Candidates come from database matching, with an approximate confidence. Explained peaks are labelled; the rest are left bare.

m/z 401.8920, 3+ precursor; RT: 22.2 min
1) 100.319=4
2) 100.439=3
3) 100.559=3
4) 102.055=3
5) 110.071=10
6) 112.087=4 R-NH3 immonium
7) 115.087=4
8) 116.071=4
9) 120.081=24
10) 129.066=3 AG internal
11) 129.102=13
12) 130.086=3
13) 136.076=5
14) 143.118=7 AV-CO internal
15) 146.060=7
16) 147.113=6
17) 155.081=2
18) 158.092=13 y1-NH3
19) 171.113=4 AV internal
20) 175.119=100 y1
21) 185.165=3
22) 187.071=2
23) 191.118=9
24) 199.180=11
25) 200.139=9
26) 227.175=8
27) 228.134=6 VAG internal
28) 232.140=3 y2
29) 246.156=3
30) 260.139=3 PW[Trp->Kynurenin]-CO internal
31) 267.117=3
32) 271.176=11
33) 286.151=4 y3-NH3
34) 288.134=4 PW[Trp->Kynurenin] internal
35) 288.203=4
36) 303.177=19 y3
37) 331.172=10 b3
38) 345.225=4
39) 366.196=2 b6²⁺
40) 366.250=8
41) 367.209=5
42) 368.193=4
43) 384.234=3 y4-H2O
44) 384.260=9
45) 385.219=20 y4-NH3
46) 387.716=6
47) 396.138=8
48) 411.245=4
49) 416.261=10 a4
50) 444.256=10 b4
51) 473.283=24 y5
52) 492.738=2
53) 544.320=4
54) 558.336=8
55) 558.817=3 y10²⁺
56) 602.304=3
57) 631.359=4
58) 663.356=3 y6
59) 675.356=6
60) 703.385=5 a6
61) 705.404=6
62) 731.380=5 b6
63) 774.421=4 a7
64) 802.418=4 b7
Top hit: SSRLPW[Trp->Kynurenin]AVAGR
Estimated probability: 90%
Could also be: none close
Chemical formula: C52H86N18O15 | Precursor error: +1.8 ppm | Explained intensity: 54% | Protein match: Saccharopine dehydrogenase-like oxidoreductase (SCCPDH, Q8NBX0) | Residues: 37-47 | Measured neutral mass: 1202.654 Da | Order not fixed by the main ion series: S2-R3

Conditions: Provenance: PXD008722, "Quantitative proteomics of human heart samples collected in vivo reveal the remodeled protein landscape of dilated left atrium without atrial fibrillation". The biological material was derived from Homo sapiens. Sample conditions: material: right atrium biopsy; clinical group: mitral valve regurgitation; fraction: 6. Peptides were generated by digestion with trypsin. Spectra were recorded on Q Exactive using HCD fragmentation.